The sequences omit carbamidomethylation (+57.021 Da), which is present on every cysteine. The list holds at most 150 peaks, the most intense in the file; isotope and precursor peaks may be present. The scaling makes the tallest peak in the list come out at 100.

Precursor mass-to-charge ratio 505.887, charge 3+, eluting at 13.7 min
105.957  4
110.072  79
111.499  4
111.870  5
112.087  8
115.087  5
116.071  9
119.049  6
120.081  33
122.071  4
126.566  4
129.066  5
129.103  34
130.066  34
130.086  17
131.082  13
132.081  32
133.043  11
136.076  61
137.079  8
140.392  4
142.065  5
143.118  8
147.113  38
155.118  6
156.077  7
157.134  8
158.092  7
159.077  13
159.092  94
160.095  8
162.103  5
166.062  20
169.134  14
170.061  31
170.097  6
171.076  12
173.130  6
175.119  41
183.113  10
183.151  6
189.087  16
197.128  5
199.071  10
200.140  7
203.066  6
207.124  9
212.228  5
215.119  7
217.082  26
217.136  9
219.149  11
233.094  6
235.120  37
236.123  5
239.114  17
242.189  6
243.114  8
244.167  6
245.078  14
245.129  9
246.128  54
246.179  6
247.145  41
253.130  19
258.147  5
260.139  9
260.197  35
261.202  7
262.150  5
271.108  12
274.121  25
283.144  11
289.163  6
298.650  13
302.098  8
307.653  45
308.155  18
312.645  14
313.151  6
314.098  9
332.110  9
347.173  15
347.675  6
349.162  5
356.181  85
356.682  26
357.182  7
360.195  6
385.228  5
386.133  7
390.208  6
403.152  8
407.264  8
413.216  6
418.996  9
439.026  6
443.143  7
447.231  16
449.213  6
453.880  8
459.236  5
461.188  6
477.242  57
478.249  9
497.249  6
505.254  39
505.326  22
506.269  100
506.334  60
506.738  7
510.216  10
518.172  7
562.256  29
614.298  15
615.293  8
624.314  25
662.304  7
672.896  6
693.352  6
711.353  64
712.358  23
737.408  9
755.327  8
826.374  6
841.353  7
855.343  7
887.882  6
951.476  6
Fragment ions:
175.12 → y1+ +R
289.16 → y2+ +N
390.21 → y3+ +T
477.24 → y4+ +S
614.30 → y5+ +H
307.65 → y5++
711.35 → y6+ +P
356.18 → y6++
826.37 → y7+ +D
449.21 → y8++ +A
158.09 → y1-NH3+
459.24 → y4-H2O+
298.65 → y5-H2O++
693.35 → y6-H2O+
347.17 → y6-H2O++
260.14 → a2+
302.10 → internal DAD
314.10 → internal DTD-H2O
332.11 → internal DTD
110.07 → immonium H
112.09 → immonium R-NH3
159.09 → immonium W
160.10 → immonium W isotope
308.16 → y5++ isotope
347.68 → y6-H2O++ isotope
356.68 → y6++ isotope
357.18 → y6++ 2nd isotope
478.25 → y4+ isotope
712.36 → y6+ isotope
Peptide call: WTDTDADPHSTNR, very high
PTMs: none
Molecular formula: C62H90N20O25
Calculated monoisotopic mass: 1514.6386 Da
Matched intensity: 33%
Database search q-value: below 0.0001
Neutral mass: 1514.639 Da
Stretches of unproven order: W1-D5

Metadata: Digestion protease: trypsin. Fragmented using HCD.